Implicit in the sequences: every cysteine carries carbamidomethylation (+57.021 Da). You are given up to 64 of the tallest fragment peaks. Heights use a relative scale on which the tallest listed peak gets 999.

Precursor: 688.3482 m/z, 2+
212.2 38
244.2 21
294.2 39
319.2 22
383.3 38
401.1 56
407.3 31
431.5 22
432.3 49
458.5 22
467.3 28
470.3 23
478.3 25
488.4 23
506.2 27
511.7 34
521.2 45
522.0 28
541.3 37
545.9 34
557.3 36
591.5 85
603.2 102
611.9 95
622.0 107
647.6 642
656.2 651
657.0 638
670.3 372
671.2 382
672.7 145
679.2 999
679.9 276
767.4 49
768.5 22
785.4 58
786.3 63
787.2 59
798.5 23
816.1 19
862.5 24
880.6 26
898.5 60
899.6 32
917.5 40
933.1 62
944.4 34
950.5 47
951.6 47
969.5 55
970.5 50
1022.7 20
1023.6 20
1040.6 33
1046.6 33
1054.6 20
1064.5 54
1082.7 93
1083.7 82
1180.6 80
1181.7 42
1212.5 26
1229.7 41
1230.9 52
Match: [+42.0106]-ENLDRDIALM[+15.9949]K - fairly high, 85%
Monoisotopic mass: 1374.6813 Da; Error: +0.4 ppm; Share of listed intensity explained: 34%; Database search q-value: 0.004; Protein: Prothrombin (F2, P00734); Neutral mass: 1374.682 Da
Explained peaks: {"y2": 294.2, "y3": 407.3, "y4": 478.3, "y5": 591.5, "y7": 862.5, "y9^2": 545.9, "y10^2": 603.2, "b5": 670.3, "b6": 785.4, "b7": 898.5, "b8": 969.5, "b9": 1082.7, "b10": 1229.7, "b6-H2O": 767.4, "b7-H2O": 880.6, "b9-H2O": 1064.5, "b10-NH3": 1212.5, "a9": 1054.6, "precursor-H2O^2": 679.2, "b7+i": 899.6}

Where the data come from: Sample organism: Homo sapiens. The study asks how the paralogous pseudokinases NRBP1 and NRBP2 regulate LINE1 retrotransposition. Endogenous NRBP1/2 was immunoprecipitated from MCF-7 cells with an antibody recognising both proteins and compared with a normal rabbit IgG control, in three replicates, to define the interactome. Sample details: strain: MCF-7; material: cells; extract: immunoprecipitate, in-gel trypsin digest. Proteolysis was carried out with trypsin. Low-resolution MS/MS; allow 0.5 m/z on fragment masses.